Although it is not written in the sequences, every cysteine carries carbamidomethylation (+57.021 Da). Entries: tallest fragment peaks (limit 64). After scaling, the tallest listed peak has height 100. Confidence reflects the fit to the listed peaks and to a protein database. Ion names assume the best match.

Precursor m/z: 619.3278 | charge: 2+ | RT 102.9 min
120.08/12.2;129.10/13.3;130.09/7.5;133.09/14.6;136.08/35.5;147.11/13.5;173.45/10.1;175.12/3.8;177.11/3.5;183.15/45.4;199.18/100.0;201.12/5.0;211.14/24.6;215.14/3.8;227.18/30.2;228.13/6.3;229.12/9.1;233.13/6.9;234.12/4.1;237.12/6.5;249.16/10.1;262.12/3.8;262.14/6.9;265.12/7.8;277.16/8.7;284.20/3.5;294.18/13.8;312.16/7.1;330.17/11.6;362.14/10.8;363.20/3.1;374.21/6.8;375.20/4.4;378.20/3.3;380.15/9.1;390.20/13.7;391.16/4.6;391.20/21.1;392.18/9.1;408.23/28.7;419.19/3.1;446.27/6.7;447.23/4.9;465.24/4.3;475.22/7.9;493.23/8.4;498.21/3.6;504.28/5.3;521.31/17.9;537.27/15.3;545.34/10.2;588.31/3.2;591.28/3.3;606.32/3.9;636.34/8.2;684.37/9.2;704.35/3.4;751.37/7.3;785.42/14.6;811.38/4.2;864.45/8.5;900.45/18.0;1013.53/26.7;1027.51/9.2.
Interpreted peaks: 147.11 is y1, 262.14 is y2, 390.20 is y4, 537.27 is y5, 636.34 is y6, 751.37 is y7, 864.45 is y8, 1027.51 is y9, 211.14 is b2, 374.21 is b3, 129.10 is y1-H2O, 130.09 is y1-NH3, 183.15 is a2, 375.20 is int VFGA, 391.16 is int FGAD, 392.18 is int YLD, 419.19 is int DVFG, 120.08 is immonium F, 136.08 is immonium Y
Peptide call: PLYLDVFGADK
Chance of being right: 99%
Modifications: none
Formula: C59H88N12O17
Calculated monoisotopic mass: 1236.6390 Da
Matched intensity: 33%
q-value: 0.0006
Source protein: MORN repeat protein (HMPREF0397_0361, D5RAX6)
Position in protein: 61-71
Organism: Fusobacterium nucleatum

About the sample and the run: The sample was prepared from Fusobacterium nucleatum subsp. nucleatum ATCC 23726. Experimental condition: strain: ATCC 23726; material: cells; genome: NZ_CP028109.1. Digestion: trypsin. Mass spectrometer Orbitrap Fusion, fragmentation HCD.